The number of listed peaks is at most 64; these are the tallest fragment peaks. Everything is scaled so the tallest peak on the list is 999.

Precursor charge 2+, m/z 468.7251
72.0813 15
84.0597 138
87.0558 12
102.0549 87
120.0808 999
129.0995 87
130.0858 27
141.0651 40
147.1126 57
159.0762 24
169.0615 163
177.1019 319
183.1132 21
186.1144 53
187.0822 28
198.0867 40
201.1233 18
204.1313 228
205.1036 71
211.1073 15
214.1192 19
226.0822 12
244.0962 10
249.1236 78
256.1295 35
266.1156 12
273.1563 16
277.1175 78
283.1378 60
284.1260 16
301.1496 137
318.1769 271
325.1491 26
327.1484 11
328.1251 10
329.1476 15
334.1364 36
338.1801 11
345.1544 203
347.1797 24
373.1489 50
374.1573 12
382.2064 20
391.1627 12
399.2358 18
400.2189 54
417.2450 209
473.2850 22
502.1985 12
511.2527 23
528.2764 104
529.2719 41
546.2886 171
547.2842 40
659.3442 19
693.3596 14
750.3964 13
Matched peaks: imm. V = 72.0813, imm. N = 87.0558, a1 = 102.0549, imm. F = 120.0808, y1-NH3 = 130.0858, y1 = 147.1126, a2 = 159.0762, b2-H2O = 169.0615, y2 = 204.1313, int VN = 214.1192, b3-H2O = 226.0822, b3 = 244.0962, int FE-CO = 249.1236, int FE = 277.1175, y3-NH3 = 301.1496, y3 = 318.1769, y6-H2O++ = 338.1801, y6++ = 347.1797, b4-H2O = 373.1489, b4 = 391.1627, y4-H2O = 399.2358, y4-NH3 = 400.2189, y4 = 417.2450, b5-H2O = 502.1985, y5-H2O = 528.2764, y5-NH3 = 529.2719, y5 = 546.2886, y6 = 693.3596
Sequence: EGGFEVNGK, 99%
Modifications: none
Precursor mass error: +0.8 ppm
Bonds covered: 6 of 8
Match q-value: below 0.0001
Precursor neutral mass: 935.436 Da
Residues whose order the peaks leave open: E1-G3

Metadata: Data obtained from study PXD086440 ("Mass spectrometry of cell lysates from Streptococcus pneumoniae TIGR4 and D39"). Organisms in this study: Streptococcus pneumoniae TIGR4 and Streptococcus pneumoniae D39. Cell lysates of Streptococcus pneumoniae strains TIGR4, a TIGR4 prp deletion mutant and D39 were fractionated by size-exclusion chromatography to identify an unknown protease. Protein bands from SDS-PAGE of the collected fractions were excised and identified by LC-MS/MS. Conditions of this sample: strain: D39; genotype: wild type; material: cell lysate; extract: size-exclusion fractions 4-5, >10 kDa, SDS-PAGE band. For digestion, trypsin was used. Data were collected on Q Exactive HF.